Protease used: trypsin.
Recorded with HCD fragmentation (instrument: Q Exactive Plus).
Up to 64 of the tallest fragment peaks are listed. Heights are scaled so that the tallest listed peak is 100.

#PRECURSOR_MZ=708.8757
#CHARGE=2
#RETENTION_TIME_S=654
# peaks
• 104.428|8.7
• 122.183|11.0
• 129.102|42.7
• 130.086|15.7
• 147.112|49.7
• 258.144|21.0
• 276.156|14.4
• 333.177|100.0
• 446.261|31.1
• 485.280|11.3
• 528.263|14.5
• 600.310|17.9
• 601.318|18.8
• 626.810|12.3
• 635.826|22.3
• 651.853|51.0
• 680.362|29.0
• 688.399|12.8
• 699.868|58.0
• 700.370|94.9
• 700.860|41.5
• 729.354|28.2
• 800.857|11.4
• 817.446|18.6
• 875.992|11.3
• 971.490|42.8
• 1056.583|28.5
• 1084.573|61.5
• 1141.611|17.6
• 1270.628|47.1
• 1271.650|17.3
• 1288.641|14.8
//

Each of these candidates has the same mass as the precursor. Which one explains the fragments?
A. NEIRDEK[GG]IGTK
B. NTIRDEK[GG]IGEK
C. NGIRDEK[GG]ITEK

B, namely NTIRDEK[GG]IGEK. How many b and y ions match? 4 for A, 15 for B and 6 for C.

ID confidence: 99%
What each peak is:
147.11  y1 +K
276.16  y2 +E
333.18  y3 +G
446.26  y4 +I
688.40  y5 +K[GG]
817.45  y6 +E
651.85  y10 2+
485.28  b4
600.31  b5 +D
729.35  b6 +E
971.49  b7 +K[GG]
1084.57  b8 +I
1141.61  b9 +G
1270.63  b10 +E
635.83  b10 2+
129.10  y1-H2O
130.09  y1-NH3
258.14  y2-H2O
626.81  b10-H2O 2+
1056.58  a8
699.87  prec-H2O 2+
700.37  prec-NH3 2+